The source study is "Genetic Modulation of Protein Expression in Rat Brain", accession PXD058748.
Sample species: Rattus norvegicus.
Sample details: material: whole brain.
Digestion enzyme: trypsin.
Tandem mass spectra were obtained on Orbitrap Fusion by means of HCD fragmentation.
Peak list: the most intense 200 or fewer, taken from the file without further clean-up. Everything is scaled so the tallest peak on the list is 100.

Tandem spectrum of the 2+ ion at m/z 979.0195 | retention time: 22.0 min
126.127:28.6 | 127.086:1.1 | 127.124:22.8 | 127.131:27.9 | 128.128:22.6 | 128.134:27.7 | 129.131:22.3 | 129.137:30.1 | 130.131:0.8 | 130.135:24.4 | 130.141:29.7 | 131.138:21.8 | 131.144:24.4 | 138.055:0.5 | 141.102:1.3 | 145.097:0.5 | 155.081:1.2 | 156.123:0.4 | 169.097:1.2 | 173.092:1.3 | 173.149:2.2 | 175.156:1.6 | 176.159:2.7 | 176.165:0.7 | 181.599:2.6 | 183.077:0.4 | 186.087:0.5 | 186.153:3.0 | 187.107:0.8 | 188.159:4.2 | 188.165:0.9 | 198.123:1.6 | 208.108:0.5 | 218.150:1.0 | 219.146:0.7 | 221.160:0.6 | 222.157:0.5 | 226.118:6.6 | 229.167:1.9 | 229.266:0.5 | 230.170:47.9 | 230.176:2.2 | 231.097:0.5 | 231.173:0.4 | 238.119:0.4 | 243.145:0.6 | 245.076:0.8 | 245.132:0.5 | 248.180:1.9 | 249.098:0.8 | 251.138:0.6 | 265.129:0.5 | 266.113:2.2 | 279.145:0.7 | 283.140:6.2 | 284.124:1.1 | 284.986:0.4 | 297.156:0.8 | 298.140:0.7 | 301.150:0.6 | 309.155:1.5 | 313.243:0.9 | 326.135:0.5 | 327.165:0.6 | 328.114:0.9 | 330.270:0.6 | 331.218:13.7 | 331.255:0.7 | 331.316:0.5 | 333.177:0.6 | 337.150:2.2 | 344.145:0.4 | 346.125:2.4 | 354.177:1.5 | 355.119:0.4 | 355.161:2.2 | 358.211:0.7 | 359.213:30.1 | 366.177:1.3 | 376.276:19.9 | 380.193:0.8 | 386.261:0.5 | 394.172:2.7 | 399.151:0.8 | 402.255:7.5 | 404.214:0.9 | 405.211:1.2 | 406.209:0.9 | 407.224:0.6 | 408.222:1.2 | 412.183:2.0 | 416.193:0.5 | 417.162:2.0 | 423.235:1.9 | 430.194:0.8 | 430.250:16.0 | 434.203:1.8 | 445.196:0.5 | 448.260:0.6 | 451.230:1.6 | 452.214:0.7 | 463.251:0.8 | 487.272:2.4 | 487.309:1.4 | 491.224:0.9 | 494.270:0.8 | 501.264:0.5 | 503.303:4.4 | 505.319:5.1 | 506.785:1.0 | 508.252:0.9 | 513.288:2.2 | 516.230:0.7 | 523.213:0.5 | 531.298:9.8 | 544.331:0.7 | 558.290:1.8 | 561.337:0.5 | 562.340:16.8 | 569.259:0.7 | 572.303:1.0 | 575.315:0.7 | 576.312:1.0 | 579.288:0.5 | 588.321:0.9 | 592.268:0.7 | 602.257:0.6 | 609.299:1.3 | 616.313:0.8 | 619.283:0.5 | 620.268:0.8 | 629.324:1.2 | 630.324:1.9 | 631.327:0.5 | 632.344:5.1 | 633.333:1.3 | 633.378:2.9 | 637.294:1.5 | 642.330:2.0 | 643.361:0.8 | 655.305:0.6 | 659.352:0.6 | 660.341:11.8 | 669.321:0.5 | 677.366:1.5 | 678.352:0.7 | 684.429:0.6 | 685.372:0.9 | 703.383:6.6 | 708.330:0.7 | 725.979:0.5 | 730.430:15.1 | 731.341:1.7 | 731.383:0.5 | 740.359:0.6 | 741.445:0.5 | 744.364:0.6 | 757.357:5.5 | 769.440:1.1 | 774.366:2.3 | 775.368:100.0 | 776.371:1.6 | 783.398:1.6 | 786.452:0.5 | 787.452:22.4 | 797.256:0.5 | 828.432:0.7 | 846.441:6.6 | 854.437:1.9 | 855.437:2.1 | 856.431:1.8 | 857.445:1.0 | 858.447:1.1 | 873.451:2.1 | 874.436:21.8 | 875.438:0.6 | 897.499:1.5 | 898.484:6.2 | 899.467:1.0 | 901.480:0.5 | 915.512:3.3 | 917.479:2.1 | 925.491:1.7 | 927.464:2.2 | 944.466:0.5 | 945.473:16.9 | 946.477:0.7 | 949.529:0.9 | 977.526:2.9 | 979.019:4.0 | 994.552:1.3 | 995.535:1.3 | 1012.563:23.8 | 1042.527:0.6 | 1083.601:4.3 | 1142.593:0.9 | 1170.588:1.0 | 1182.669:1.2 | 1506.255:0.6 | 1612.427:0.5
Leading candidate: [TMT6plex]-EATEDVAPQGPAGEK[TMT6plex]
Match confidence: high
Chemical formula: C78[13C]8H139N19[15N]2O30; Calculated monoisotopic mass: 1956.0206 Da; Matched intensity: 85%; Cleavages seen: 14 of 14; Protein match: Amphiphysin (Amph, O08838); Residues: 557-571; Neutral mass: 1956.024 Da
Peaks accounted for: y1 at 376.276; y2 at 505.319; y3 at 562.340; y4 at 633.378; y5 at 730.430; y6 at 787.452; y7 at 915.512; y8 at 1012.563; y8 2+ at 506.785; y9 at 1083.601; y10 at 1182.669; b1 at 359.213; b2 at 430.250; b3 at 531.298; b4 at 660.341; b5 at 775.368; b6 at 874.436; b7 at 945.473; b8 at 1042.527; b9 at 1170.588; y2-H2O at 487.309; y3-H2O at 544.331; y6-H2O at 769.440; y7-H2O at 897.499; y7-NH3 at 898.484; y8-H2O at 994.552; y8-NH3 at 995.535; b3-H2O at 513.288; b4-H2O at 642.330; b5-H2O at 757.357; b7-H2O at 927.464; a1 at 331.218; a2 at 402.255; a3 at 503.303; a4 at 632.344; a6 at 846.441; a7 at 917.479; a9 at 1142.593; prec 2+ at 979.019; GP-CO internal at 127.086; AP-CO internal at 141.102; AT-CO internal at 145.097; GP internal at 155.081; AP internal at 169.097; AT internal at 173.092; QG internal at 186.087; PQ-CO internal at 198.123; PQ internal at 226.118; TE internal at 231.097; ED internal at 245.076; PQG internal at 283.140; APQ internal at 297.156; EDV-H2O internal at 326.135; TED-H2O internal at 328.114; EDV internal at 344.145; TED internal at 346.125; APQG internal at 354.177; PAGE internal at 355.161; PQGP internal at 380.193; ATED internal at 417.162; TEDV internal at 445.196; PQGPA internal at 451.230; PQGPAG internal at 508.252; intact tag at 230.170; tag reporter at 126.127; tag reporter at 127.124; tag reporter at 127.131; tag reporter at 128.128; tag reporter at 128.134; tag reporter at 129.131; tag reporter at 129.137; tag reporter at 130.131; tag reporter at 130.135; tag reporter at 130.141; tag reporter at 131.138; tag reporter at 131.144; intact tag M+1 at 231.173; b5 M+1 at 776.371; b6 M+1 at 875.438; b7 M+1 at 946.477